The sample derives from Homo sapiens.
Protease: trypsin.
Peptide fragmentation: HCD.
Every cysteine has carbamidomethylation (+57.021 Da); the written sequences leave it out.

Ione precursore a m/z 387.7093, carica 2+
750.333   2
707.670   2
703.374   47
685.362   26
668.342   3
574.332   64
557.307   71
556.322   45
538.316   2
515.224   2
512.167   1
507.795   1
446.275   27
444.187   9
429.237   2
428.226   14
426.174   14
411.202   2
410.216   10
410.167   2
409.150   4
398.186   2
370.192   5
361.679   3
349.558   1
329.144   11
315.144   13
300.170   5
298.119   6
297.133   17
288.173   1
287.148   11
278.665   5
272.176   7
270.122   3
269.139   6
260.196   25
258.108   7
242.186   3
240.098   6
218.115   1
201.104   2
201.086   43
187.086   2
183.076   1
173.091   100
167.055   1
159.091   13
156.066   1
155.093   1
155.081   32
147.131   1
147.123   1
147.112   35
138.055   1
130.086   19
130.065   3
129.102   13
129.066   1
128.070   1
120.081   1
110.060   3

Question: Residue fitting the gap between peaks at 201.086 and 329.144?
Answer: Between the peaks lies a gap of 128.058, matching glutamine (Q), for which the residue mass is 128.059.

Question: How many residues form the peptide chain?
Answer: Peptide length = 6 residues.

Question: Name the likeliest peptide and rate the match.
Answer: AQ(+0.98)QWLK
Conf.: very strong
Runners-up: n/a

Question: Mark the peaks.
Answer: 129.102 y1-H2O, 130.086 y1-NH3, 147.112 y1, 159.091 imm. W, 173.091 a2, 183.076 b2-H2O, 201.086 b2, 242.186 y2-H2O, 258.108 Q(+0.98)Q internal, 260.196 y2, 272.176 WL-CO internal, 287.148 QW-CO internal, 300.170 WL internal, 315.144 QW internal, 329.144 b3, 428.226 QWL internal, 444.187 Q(+0.98)QW internal, 446.275 y3, 515.224 b4, 556.322 y4-H2O, 557.307 y4-NH3, 574.332 y4, 703.374 y5